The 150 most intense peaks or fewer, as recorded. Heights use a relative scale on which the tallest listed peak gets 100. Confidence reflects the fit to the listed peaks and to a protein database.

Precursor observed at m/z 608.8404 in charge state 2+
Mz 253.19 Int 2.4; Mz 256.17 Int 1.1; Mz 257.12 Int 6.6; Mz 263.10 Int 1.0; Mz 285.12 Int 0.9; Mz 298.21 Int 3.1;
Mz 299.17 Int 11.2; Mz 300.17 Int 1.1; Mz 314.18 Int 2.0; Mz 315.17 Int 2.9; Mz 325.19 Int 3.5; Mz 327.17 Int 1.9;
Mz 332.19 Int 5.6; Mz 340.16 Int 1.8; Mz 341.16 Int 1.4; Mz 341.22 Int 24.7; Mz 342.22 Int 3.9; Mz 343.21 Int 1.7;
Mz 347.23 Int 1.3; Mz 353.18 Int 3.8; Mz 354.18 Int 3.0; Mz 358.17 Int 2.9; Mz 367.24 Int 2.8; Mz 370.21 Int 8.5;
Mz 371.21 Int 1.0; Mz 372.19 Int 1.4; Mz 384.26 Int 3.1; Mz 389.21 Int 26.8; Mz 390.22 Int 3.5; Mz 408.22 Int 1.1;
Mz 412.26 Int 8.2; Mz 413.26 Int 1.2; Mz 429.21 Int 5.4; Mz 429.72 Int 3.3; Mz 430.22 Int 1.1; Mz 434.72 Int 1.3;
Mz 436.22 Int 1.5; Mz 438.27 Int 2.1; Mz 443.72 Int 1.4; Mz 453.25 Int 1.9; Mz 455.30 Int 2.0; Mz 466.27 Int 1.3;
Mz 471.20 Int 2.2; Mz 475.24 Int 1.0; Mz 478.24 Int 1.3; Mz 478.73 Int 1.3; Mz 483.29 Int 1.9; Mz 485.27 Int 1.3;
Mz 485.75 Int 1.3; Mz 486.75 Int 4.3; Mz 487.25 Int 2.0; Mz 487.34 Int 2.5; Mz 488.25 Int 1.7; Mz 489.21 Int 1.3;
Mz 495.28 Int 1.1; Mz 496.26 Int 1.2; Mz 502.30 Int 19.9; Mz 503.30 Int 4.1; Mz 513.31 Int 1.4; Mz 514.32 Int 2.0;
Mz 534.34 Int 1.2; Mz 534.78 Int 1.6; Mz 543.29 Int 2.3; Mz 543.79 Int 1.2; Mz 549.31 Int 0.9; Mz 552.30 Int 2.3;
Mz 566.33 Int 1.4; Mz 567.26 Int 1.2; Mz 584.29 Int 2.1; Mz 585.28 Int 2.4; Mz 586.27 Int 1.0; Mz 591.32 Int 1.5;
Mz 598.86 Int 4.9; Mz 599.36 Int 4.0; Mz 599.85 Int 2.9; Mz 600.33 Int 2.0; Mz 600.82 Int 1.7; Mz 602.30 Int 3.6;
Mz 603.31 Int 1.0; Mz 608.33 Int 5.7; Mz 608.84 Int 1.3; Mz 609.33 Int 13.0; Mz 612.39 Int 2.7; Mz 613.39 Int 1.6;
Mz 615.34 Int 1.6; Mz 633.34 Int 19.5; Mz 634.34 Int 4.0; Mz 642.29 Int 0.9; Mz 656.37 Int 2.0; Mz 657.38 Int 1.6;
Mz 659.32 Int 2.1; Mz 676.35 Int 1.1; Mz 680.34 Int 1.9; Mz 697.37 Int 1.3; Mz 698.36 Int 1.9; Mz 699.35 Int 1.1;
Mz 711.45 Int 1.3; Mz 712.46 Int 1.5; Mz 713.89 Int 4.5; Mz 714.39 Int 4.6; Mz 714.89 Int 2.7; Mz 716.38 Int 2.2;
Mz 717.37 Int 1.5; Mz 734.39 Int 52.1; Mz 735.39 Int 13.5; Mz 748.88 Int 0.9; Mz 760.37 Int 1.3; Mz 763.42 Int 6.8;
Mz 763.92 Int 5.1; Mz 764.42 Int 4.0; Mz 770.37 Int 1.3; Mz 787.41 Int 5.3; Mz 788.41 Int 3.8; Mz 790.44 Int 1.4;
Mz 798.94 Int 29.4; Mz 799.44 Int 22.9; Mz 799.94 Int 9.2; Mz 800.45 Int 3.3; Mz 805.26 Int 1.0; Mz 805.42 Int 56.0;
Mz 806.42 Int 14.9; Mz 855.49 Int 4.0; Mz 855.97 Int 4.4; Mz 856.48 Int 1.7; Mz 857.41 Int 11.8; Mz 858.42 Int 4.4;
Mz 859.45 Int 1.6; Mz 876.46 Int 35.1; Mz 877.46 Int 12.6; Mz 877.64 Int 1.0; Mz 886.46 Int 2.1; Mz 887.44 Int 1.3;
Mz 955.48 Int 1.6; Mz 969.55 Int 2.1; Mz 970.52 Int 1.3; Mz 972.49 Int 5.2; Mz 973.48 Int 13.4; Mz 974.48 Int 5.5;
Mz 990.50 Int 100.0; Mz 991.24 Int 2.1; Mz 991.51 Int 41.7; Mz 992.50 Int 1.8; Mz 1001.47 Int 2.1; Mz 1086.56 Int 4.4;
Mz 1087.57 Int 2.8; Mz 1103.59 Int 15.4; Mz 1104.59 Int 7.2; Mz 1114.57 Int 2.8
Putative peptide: ILNAATMLGQGK
Certainty: 0.99
Mods: none
Error: +1.4 ppm
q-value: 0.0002
Taxon: Myxococcus xanthus
Termini: one end was not made by the enzyme
Order not shown by the fragments: Q10-K12
Matched peaks: y3 (332.19), y4 (389.21), y5 (502.30), y6 (633.34), y7 (734.39), y8 (805.42), y9 (876.46), y10 (990.50), y11 (1103.59), y11 2+ (552.30), b3 (341.22), b4 (412.26), b5 (483.29), y3-H2O (314.18), y3-NH3 (315.17), y4-NH3 (372.19), y5-NH3 (485.27), y7-H2O (716.38), y7-NH3 (717.37), y8-H2O (787.41), y10-H2O (972.49), y10-NH3 (973.48), y10-H2O 2+ (486.75), y11-NH3 (1086.56), y11-H2O 2+ (543.29), b5-NH3 (466.27), b6-H2O (566.33), b7-H2O (697.37), b7-NH3 (698.36), a4 (384.26), a5 (455.30), precursor-NH3 2+ (600.33), precursor 2+ (608.84), int. NAA (257.12), int. LNA (299.17), int. NAAT (358.17), int. LNAA (370.21), int. LNA isotope (300.17), b3 isotope (342.22), int. LNAA isotope (371.21), y4 isotope (390.22), b4 isotope (413.26), y10-H2O 2+ isotope (487.25), y5 isotope (503.30), y11-H2O 2+ isotope (543.79), precursor-NH3 2+ isotope (600.82), y6 isotope (634.34), y7 isotope (735.39), y8-H2O isotope (788.41), y8 isotope (806.42), y9 isotope (877.46), y10-NH3 isotope (974.48), y10 isotope (991.51), y10 2nd isotope (992.50), y11-NH3 isotope (1087.57), y11 isotope (1104.59)

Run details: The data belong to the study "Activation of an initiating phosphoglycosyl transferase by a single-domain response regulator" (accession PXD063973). In terms of species, the sample is from Myxococcus xanthus DK 1622. Experimental condition: strain: DK1622 background; material: cells. Proteolysis: trypsin. Fragmentation by HCD; spectra measured on Orbitrap Exploris 480.